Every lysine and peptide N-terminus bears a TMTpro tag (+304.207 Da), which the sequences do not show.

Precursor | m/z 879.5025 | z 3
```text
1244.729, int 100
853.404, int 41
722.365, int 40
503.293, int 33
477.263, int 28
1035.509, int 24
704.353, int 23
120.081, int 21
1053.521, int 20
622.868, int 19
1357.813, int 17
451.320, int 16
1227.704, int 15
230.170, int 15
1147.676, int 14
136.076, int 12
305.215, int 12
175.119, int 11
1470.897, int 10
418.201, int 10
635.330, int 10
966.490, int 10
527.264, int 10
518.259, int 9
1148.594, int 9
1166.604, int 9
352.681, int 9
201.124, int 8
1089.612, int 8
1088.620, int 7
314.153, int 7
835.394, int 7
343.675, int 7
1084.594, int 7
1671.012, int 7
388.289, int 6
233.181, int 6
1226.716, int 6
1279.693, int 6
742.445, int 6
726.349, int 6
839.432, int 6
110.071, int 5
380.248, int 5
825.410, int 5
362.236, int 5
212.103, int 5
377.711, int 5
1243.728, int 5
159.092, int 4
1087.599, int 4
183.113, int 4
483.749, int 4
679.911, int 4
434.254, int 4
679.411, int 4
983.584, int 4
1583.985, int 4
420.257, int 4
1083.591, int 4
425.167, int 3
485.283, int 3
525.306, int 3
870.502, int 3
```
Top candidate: GN[Deamidated]GTSMISLIIPPKDQISR
Conf.: 99%
Monoisotopic mass: 2635.4864 Da
Precursor error: -0.3 ppm
Intensity explained: 70%
Backbone bonds with an ion: 13 of 18
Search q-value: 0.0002
Species: Homo sapiens
Observed mass: 2635.486 Da
Residues whose order the peaks leave open: G3-T4, P13-D15, Q16-S18
Ions assigned: 175.119 = y1; 183.113 = internal IS-H2O; 201.124 = internal IS; 305.215 = tag ion; 362.236 = b1; 477.263 = b2; 485.283 = y4-H2O; 503.293 = y4; 622.868 = y8++; 635.330 = b4; 679.411 = y9++; 679.911 = y9++ M+1; 704.353 = b5-H2O; 722.365 = b5; 742.445 = internal PPKD; 825.410 = a6; 835.394 = b6-H2O; 853.404 = b6; 870.502 = internal PPKDQ; 966.490 = b7; 983.584 = internal PPKDQI; 1035.509 = b8-H2O; 1053.521 = b8; 1147.676 = y7; 1148.594 = b9-H2O; 1166.604 = b9; 1226.716 = y8-H2O; 1227.704 = y8-NH3; 1244.729 = y8; 1279.693 = b10; 1357.813 = y9; 1470.897 = y10; 1583.985 = y11; 1671.012 = y12

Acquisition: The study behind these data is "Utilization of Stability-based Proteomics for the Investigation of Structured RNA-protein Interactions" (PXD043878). The material is from Homo sapiens. Recorded for this sample: strain: LNCaP; material: nuclear lysate. The sample was digested using trypsin. Acquisition details: instrument Orbitrap Exploris 480, fragmentation HCD.